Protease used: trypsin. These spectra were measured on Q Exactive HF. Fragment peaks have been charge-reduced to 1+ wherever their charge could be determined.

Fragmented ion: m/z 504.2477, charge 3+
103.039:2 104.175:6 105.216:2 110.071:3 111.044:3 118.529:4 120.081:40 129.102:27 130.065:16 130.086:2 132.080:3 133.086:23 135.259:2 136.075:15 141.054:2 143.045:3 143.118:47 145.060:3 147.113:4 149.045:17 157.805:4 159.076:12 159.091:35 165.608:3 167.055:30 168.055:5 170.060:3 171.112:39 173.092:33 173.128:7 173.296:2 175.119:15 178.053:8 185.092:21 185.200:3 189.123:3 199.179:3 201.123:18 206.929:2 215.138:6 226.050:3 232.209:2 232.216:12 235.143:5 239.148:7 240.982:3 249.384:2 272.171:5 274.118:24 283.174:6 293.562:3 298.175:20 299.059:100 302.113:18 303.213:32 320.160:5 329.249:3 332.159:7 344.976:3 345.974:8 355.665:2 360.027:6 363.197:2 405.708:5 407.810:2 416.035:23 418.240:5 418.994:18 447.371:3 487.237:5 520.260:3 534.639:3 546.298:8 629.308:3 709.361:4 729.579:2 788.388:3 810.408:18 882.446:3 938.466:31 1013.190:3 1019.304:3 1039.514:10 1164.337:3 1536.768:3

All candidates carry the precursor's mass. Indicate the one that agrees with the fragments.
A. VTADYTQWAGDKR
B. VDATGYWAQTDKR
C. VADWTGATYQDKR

C, peptide VADWTGATYQDKR. b and y ions matched in the spectrum: 5 for A, 3 for B and 11 for C.

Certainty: confident
Fragment assignments:
143.12: a2
171.11: b2
159.09: Imm-W
303.21: y2
938.47: y8
810.41: y6
175.12: y1
136.08: Imm-Y
1039.51: y9
546.30: y4
405.71: y6++
418.24: y3
709.36: y5
520.26: y9++